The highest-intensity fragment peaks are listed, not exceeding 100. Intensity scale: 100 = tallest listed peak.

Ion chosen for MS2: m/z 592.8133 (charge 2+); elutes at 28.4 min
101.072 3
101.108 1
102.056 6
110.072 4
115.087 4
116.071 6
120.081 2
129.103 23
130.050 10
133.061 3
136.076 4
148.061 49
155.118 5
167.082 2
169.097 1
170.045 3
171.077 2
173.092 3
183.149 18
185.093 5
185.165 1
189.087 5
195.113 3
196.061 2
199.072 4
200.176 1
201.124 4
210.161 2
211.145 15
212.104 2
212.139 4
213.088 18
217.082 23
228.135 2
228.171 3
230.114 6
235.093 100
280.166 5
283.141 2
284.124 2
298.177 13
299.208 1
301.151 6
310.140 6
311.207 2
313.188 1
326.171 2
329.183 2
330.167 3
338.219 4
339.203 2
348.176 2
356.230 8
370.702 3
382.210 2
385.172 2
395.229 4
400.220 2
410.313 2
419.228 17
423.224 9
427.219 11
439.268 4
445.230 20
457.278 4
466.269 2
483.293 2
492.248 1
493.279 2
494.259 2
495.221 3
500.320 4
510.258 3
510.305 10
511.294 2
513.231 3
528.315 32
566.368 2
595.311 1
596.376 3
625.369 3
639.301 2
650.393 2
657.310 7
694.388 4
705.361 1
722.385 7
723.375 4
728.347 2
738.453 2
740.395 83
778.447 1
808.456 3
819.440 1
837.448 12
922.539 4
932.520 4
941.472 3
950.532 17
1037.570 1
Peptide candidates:
1. KVQTAPDPLSE 99%
Mods: none
Formula: C51H85N13O19
Mass error: +3.0 ppm
Intensity explained: 80%
Measured neutral mass: 1183.612 Da
Labelled peaks:
235.093 y2
740.395 b7
148.061 y1
528.315 b5
217.082 y2-H2O
445.230 y4
213.088 int(PD)
419.228 b8++
950.532 b9
211.145 b2-NH3
298.177 int(PLS)
837.448 b8
427.219 y4-H2O
130.050 y1-H2O
510.305 b5-H2O
423.224 int(PDPL)
356.230 b3
657.310 y6
722.385 b7-H2O
301.151 int(QTA)
102.056 imm. E
230.114 int(QT)
310.140 int(PDP)
185.093 int(PD-CO)
280.166 int(PLS-H2O)
500.320 a5
338.219 b3-H2O
201.124 int(LS)
457.278 b4
922.539 a9
932.520 b9-H2O
439.268 b4-H2O
723.375 b7-NH3
510.258 int(PDPLS)
370.702 b7++
625.369 b6
228.171 b2
330.167 y3-H2O
101.072 imm. Q
173.092 int(TA)
284.124 int(APD)
400.220 int(VQTA)
283.141 int(QTA-H2O)
728.347 y7
228.135 int(VQ)
212.104 int(QT-H2O)
326.171 int(DPL)
210.161 b2-H2O
339.203 b3-NH3
348.176 y3
639.301 y6-H2O
329.183 int(VQT)
385.172 int(TAPD)
819.440 b8-H2O
101.108 a1
1037.570 b10
169.097 int(AP)
313.188 b6++
200.176 a2

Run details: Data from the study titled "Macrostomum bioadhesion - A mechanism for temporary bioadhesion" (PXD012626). The specimen is from Macrostomum lignano. Recorded for this sample: strain: DV1; material: tail tissue; extract: deglycosylated. The enzyme used for digestion was Lys-N. Spectra were recorded on Q Exactive using HCD fragmentation.